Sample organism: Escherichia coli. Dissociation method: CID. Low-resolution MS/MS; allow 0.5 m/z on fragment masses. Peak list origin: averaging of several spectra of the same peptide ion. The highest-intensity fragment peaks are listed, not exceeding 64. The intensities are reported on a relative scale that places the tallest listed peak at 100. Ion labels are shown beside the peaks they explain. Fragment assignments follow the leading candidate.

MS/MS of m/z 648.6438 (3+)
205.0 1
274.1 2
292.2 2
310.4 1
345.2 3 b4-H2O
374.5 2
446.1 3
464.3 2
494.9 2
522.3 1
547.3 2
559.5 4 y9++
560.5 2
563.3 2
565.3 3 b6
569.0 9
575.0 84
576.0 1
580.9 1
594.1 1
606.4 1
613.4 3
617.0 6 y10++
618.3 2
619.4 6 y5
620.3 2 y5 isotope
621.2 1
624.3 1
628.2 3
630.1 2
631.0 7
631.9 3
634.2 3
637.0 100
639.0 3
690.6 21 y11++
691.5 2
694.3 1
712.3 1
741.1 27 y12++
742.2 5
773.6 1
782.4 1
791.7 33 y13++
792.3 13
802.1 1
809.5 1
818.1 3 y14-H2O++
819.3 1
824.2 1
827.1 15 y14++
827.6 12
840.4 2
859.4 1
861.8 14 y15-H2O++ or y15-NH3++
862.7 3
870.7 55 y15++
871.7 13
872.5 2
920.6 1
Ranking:
1. GFSATTFDELQKPMSER, probability 99%
Theoretical neutral mass: 1942.9095 Da; From protein: Probable deoxycholate-binding periplasmic protein YgiS (ygiS, Q46863); Protein positions: 342-358; Protein's organism: Escherichia coli